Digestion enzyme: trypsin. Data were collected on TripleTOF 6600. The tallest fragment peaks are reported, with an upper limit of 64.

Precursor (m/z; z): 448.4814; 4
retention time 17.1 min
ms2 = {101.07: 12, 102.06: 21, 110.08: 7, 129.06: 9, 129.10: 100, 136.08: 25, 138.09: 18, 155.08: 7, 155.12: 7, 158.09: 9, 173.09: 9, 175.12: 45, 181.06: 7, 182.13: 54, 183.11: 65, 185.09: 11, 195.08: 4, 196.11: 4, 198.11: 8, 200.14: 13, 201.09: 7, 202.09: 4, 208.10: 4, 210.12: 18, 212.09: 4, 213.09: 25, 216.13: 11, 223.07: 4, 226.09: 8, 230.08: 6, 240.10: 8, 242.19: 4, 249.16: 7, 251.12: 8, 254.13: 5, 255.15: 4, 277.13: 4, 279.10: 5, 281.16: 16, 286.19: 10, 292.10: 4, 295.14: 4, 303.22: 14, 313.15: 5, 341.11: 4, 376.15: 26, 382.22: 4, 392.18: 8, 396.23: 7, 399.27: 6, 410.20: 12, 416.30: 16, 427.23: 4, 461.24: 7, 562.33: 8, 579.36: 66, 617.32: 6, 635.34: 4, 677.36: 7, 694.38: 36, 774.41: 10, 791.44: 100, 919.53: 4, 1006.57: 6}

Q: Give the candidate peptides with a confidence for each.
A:
- QVAEQNDSKPDYLKR (99%)

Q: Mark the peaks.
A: 101.07 a1; 102.06 Imm-E; 136.08 Imm-Y; 175.12 y1; 185.09 int(PD-CO); 200.14 a2; 210.12 b2-H2O; 213.09 int(PD); 216.13 int(SK); 242.19 int(LK); 281.16 b3-H2O; 286.19 y2-NH3; 303.22 y2; 376.15 int(PDY); 392.18 int(DYL); 399.27 y3-NH3; 410.20 b4-H2O; 416.30 y3; 562.33 y4-NH3; 579.36 y4; 677.36 y5-NH3; 694.38 y5; 774.41 y6-NH3; 791.44 y6; 919.53 y7; 1006.57 y8

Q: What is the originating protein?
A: FAD/FMN-containing dehydrogenases (Cgl0190, Q8NTW2), residues 55 to 69.